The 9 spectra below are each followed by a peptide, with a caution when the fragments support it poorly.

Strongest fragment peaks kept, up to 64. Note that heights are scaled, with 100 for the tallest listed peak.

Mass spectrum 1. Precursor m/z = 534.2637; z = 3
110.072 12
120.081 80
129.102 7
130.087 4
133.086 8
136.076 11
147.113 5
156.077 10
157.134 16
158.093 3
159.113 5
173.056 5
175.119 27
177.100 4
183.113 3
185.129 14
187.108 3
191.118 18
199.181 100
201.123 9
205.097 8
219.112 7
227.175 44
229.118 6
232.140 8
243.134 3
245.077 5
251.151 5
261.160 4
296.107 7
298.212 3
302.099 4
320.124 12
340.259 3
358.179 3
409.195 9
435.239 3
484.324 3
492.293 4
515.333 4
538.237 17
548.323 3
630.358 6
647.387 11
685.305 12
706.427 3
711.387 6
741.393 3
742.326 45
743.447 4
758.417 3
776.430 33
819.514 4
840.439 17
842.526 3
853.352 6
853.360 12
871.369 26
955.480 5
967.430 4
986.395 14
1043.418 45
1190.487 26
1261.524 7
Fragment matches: 175.119 (y1 +R), 409.195 (y3 +D[-18.0106]H), 538.237 (y4 +E), 685.305 (y5 +F), 742.326 (y6 +G), 871.369 (y7 +E), 986.395 (y8 +D), 1043.418 (y9 +G), 1190.487 (y10 +F), 1261.524 (y11 +A), 227.175 (b2 +LL), 340.259 (b3 +L), 158.093 (y1-NH3), 853.360 (y7-H2O), 199.181 (a2), 157.134 (LA-CO internal), 173.056 (GD internal), 185.129 (LA internal), 191.118 (AF-CO internal), 205.097 (FG internal), 219.112 (AF internal), 245.077 (DE internal), 298.212 (LLA internal), 302.099 (GDE internal), 320.124 (FGD internal), 110.072 (imm H), 120.081 (imm F)
Proposed sequence: LLLAFGDEGFED[-18.0106]HR (good, 85%); something unlisted (speculative, 15%)
Mods: dehydration on D12
Monoisotopic mass: 1599.7682 Da
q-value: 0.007
Order not fixed by the main ion series: D12-H13

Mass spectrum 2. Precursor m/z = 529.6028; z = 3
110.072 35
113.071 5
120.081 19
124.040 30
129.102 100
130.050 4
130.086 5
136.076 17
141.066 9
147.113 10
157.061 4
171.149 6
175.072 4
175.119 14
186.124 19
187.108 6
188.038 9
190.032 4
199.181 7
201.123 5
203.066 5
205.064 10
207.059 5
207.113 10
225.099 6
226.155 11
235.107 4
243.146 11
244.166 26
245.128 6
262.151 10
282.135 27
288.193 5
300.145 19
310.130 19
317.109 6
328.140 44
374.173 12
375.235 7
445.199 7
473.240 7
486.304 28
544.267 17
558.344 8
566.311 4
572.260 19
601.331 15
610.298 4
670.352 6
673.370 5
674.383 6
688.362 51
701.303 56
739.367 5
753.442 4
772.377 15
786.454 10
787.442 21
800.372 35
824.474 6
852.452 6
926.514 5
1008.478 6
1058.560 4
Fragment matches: 147.113 (y1 +K), 244.166 (y2 +P), 486.304 (y5 +GGK), 601.331 (y6 +D), 688.362 (y7 +S), 328.140 (b2 +HW[+3.9949]), 572.260 (b4 +PF), 701.303 (b5 +E), 800.372 (b6 +V), 129.102 (y1-H2O), 130.086 (y1-NH3), 226.155 (y2-H2O), 670.352 (y7-H2O), 310.130 (b2-H2O), 300.145 (a2), 544.267 (a4), 772.377 (a6), 175.072 (SD-CO internal), 186.124 (GK internal), 187.108 (VS internal), 203.066 (SD internal), 243.146 (GGK internal), 245.128 (PF internal), 317.109 (SDGG internal), 374.173 (PFE internal), 473.240 (PFEV internal), 110.072 (imm H), 120.081 (imm F)
Proposed sequence: HW[+3.9949]PFEVVSDGGKPK (good, 90%)
Mods: oxidation to kynurenine on W2
Monoisotopic mass: 1585.7889 Da
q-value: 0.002
Order not fixed by the main ion series: H1-W2, P3-F4, G10-K12

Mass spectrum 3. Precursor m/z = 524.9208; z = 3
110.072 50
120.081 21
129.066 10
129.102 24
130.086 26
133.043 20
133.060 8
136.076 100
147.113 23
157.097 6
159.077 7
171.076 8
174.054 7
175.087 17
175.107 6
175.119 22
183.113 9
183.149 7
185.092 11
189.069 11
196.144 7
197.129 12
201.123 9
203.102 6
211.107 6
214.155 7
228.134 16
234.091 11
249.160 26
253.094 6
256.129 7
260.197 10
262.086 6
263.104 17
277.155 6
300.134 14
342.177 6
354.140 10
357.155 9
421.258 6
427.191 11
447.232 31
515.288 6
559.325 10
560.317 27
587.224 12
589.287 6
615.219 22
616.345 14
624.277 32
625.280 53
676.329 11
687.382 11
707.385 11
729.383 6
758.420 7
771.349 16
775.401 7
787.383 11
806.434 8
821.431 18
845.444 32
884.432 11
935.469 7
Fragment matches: 147.113 (y1 +K), 260.197 (y2 +L), 559.325 (y4 +PW[+15.9949]), 616.345 (y5 +G), 687.382 (y6 +A), 758.420 (y7 +A), 845.444 (y8 +S), 262.086 (b2 +C[+57.0215]T), 615.219 (b5 +TDH), 129.102 (y1-H2O), 130.086 (y1-NH3), 133.043 (a1), 234.091 (a2), 587.224 (a5), 354.140 (TDH internal), 357.155 (GPW[+15.9949] internal), 110.072 (imm H)
Proposed sequence: C[+57.0215]TTDHISAAGPW[+15.9949]LK (fair, 65%); C[+57.0215]TTDHISAAGP[+15.9949]WLK (speculative, 5%); something unlisted (speculative, 30%)
The doubt is over which residue is modified.

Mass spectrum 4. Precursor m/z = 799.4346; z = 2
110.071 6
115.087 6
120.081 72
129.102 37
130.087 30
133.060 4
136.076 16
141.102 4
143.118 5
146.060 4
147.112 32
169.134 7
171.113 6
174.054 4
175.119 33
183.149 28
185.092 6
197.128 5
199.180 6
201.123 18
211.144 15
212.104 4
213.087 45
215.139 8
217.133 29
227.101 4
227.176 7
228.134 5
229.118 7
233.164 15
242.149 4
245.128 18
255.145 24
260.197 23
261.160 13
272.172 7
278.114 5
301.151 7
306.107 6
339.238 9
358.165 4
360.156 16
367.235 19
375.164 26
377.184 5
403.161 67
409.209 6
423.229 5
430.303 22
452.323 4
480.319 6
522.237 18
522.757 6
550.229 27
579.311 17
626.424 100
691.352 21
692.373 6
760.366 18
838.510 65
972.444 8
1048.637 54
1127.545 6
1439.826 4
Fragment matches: 147.112 (y1 +K), 260.197 (y2 +L), 430.303 (y4 +GL), 626.424 (y6 +PV), 838.510 (y8 +PD), 1048.637 (y10 +PI), 245.128 (b2 +FP), 360.156 (b3 +D), 550.229 (b4 +W[+3.9949]), 760.366 (b6 +PI), 972.444 (b8 +PD), 129.102 (y1-H2O), 130.087 (y1-NH3), 217.133 (a2), 522.237 (a4), 143.118 (GL-CO internal), 169.134 (PV-CO internal), 171.113 (GL internal), 183.149 (PI-CO internal), 185.092 (PD-CO internal), 197.128 (PV internal), 199.180 (LL-CO internal), 211.144 (PI internal), 213.087 (PD internal), 227.176 (LL internal), 278.114 (DW[+3.9949]-CO internal), 306.107 (DW[+3.9949] internal), 367.235 (PVGL internal), 403.161 (PDW[+3.9949] internal), 409.209 (PDPV internal), 480.319 (PVGLL internal), 579.311 (PDPVGL internal), 120.081 (imm F)
Proposed sequence: FPDW[+3.9949]PIPDPVGLLK (good, 90%)
Mods: oxidation to kynurenine on W4
Monoisotopic mass: 1596.8552 Da
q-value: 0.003
Order not fixed by the main ion series: F1-P2, P5-I6, P7-D8, P9-V10, G11-L12

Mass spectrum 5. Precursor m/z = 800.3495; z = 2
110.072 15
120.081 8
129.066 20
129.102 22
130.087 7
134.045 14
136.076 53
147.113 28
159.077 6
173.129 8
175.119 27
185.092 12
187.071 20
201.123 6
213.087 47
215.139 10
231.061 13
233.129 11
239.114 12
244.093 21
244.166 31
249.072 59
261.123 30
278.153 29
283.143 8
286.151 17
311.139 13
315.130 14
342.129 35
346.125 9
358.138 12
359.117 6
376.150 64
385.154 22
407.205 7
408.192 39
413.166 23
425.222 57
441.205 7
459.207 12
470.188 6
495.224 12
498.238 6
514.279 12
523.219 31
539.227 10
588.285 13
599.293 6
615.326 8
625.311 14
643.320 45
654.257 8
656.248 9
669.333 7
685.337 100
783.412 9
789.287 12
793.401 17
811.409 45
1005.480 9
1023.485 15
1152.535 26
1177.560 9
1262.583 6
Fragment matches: 134.045 (y1 +D), 249.072 (y2 +D), 789.287 (y8), 215.139 (b2 +LT), 643.320 (b5 +W[+3.9949]HT), 811.409 (b7 +PA), 1023.485 (b9 +PD), 1152.535 (b10 +E), 231.061 (y2-H2O), 359.117 (y4-H2O), 625.311 (b5-H2O), 793.401 (b7-H2O), 1005.480 (b9-H2O), 1262.583 (b12-H2O), 615.326 (a5), 783.412 (a7), 244.093 (GAD internal), 315.130 (AGAD internal), 342.129 (PDE internal), 407.205 (HTPA internal), 413.166 (APDE internal), 470.188 (PDEAG internal), 110.072 (imm H)
Proposed sequence: LTW[+3.9949]HTPAPDEAGADD (good, 85%); something unlisted (speculative, 15%)
Mods: oxidation to kynurenine on W3
Monoisotopic mass: 1598.6849 Da
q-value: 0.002
Order not fixed by the main ion series: L1-T2, W3-T5, P6-A7, P8-D9, A11-A13

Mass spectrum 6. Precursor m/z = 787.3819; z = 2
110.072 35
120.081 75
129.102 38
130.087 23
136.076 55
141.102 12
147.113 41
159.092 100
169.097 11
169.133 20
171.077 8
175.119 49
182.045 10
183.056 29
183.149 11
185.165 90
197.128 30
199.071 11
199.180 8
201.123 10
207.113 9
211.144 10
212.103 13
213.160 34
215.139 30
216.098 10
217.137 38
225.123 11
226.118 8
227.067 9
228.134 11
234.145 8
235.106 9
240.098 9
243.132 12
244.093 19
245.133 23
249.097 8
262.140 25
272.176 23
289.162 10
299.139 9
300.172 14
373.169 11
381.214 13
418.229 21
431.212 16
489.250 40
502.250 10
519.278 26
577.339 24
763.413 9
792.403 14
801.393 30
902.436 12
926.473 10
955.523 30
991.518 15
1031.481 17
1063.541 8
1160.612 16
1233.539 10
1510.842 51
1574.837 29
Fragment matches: 147.113 (y1 +K), 262.140 (y2 +D), 418.229 (y4 +GV), 519.278 (y5 +T), 1233.539 (y10), 213.160 (b2 +LV), 129.102 (y1-H2O), 130.087 (y1-NH3), 502.250 (y5-NH3), 185.165 (a2), 373.169 (TGVD internal), 120.081 (imm F), 136.076 (imm Y), 159.092 (imm W)
Proposed sequence: LVQDYFSW[+15.9949]TGVDK (speculative, 35%); something unlisted (fair, 65%)

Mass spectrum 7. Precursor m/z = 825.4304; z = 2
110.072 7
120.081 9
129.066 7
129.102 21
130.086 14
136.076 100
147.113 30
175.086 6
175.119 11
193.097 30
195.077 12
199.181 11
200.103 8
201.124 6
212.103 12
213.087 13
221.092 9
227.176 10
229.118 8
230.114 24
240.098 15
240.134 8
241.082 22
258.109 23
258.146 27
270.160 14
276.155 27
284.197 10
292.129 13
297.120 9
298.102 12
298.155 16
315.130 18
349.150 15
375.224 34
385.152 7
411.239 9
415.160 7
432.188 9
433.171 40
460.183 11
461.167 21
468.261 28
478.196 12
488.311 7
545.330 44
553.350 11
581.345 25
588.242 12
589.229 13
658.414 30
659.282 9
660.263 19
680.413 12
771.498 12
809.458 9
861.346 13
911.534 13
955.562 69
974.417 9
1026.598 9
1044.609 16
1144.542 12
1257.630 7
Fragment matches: 147.113 (y1 +K), 276.155 (y2 +E), 375.224 (y3 +V), 488.311 (y4 +I), 545.330 (y5 +G), 658.414 (y6 +I), 771.498 (y7 +I), 1044.609 (y9 +AW[+15.9949]), 258.109 (b2 +QE), 315.130 (b3 +G), 478.196 (b4 +Y), 129.102 (y1-H2O), 130.086 (y1-NH3), 258.146 (y2-H2O), 955.562 (y8-H2O), 1026.598 (y9-H2O), 240.098 (b2-H2O), 241.082 (b2-NH3), 297.120 (b3-H2O), 298.102 (b3-NH3), 460.183 (b4-H2O), 461.167 (b4-NH3), 588.242 (b5-H2O), 589.229 (b5-NH3), 659.282 (b6-H2O), 660.263 (b6-NH3), 861.346 (b7-H2O), 1144.542 (b10-H2O), 1257.630 (b11-H2O), 230.114 (a2), 193.097 (GY-CO internal), 199.181 (II-CO internal), 200.103 (QA internal), 201.124 (VE-CO internal), 221.092 (GY internal), 227.176 (II internal), 229.118 (VE internal), 284.197 (IIG internal), 292.129 (YQ internal), 349.150 (GYQ internal), 136.076 (imm Y)
Proposed sequence: QEGYQAW[+15.9949]IIGIVEK (fair, 75%); something unlisted (speculative, 25%)

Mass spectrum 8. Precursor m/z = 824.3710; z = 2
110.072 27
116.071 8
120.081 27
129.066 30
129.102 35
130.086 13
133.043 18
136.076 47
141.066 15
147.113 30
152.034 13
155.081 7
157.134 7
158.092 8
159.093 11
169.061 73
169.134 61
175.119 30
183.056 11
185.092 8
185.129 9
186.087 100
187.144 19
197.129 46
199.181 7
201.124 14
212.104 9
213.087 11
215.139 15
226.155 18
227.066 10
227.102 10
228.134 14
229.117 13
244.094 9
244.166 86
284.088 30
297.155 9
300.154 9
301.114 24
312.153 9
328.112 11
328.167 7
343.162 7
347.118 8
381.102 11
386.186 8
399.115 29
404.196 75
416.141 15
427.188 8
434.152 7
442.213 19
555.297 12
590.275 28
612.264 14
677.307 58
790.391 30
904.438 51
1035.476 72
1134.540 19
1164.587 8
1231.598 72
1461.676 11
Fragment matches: 147.113 (y1 +K), 244.166 (y2 +P), 404.196 (y3 +C[+57.0215]), 590.275 (y4 +W), 677.307 (y5 +S), 790.391 (y6 +L), 904.438 (y7 +N), 1035.476 (y8 +M), 1134.540 (y9 +V), 1231.598 (y10 +P), 186.087 (b2 +GQ), 301.114 (b3 +D), 416.141 (b4 +D), 612.264 (b6 +PV), 129.102 (y1-H2O), 130.086 (y1-NH3), 226.155 (y2-H2O), 386.186 (y3-H2O), 169.061 (b2-NH3), 284.088 (b3-NH3), 399.115 (b4-NH3), 158.092 (a2), 169.134 (PV-CO internal), 185.092 (DP-CO internal), 197.129 (PV internal), 201.124 (LS internal), 213.087 (DP internal), 228.134 (NL internal), 244.094 (QD internal), 312.153 (DPV internal), 328.112 (DDP internal), 328.167 (PVM internal), 347.118 (WC[+57.0215] internal), 434.152 (SWC[+57.0215] internal), 442.213 (PVMN internal), 555.297 (PVMNL internal), 133.043 (imm C(cam)), 159.093 (imm W)
Proposed sequence: GQDDPVMNLSWC[+57.0215]PK via the M+1 peak (firm, 99%)
Mods: carbamidomethylation on C12
Monoisotopic mass: 1645.7229 Da
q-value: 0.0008
Order not fixed by the main ion series: G1-Q2

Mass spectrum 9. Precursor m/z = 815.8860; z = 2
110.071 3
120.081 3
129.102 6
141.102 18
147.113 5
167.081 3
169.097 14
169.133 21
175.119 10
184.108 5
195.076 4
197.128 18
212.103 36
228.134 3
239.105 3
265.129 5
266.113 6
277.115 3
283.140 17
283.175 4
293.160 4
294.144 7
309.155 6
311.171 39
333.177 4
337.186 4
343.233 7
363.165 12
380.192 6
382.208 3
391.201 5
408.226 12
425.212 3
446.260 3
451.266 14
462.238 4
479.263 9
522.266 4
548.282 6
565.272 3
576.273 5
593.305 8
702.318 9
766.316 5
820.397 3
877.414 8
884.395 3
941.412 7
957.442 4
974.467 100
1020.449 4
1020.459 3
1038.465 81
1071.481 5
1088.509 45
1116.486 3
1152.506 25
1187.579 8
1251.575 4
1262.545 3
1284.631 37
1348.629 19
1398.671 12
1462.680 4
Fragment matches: 175.119 (y1 +R), 565.272 (y5), 884.395 (y7 +TW[+31.9898]), 941.412 (y8 +G), 1038.465 (y9 +P), 1152.506 (y10 +N), 1251.575 (y11 +V), 1348.629 (y12 +P), 1462.680 (y13 +N), 169.097 (b2 +AP), 283.140 (b3 +N), 380.192 (b4 +P), 479.263 (b5 +V), 593.305 (b6 +N), 766.316 (y6-NH3), 820.397 (y7-CH4SO), 877.414 (y8-CH4SO), 974.467 (y9-CH4SO), 1020.459 (y9-H2O), 1088.509 (y10-CH4SO), 1187.579 (y11-CH4SO), 1284.631 (y12-CH4SO), 1398.671 (y13-CH4SO), 265.129 (b3-H2O), 266.113 (b3-NH3), 363.165 (b4-NH3), 462.238 (b5-NH3), 576.273 (b6-NH3), 141.102 (a2), 451.266 (a5), 309.155 (PNP internal), 311.171 (NPV internal), 408.226 (PNPV internal), 425.212 (NPVN internal), 522.266 (PNPVN internal)
Proposed sequence: APNPVNPGTW[+31.9898]SGM[+15.9949]VR (good, 90%)
Mods: dioxidation on W10 and oxidation on M13
Monoisotopic mass: 1629.7569 Da
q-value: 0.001
Order not fixed by the main ion series: A1-P2, T9-W10, S11-V14

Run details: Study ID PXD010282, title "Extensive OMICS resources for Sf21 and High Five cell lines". Species listed for the study: Spodoptera frugiperda and Trichoplusia ni. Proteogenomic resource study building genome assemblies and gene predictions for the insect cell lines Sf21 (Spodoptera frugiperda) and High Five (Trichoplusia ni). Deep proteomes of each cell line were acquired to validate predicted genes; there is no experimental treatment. The digest was prepared with trypsin. Multiply charged fragments may be listed at their singly charged m/z, since the data were charge-deconvoluted.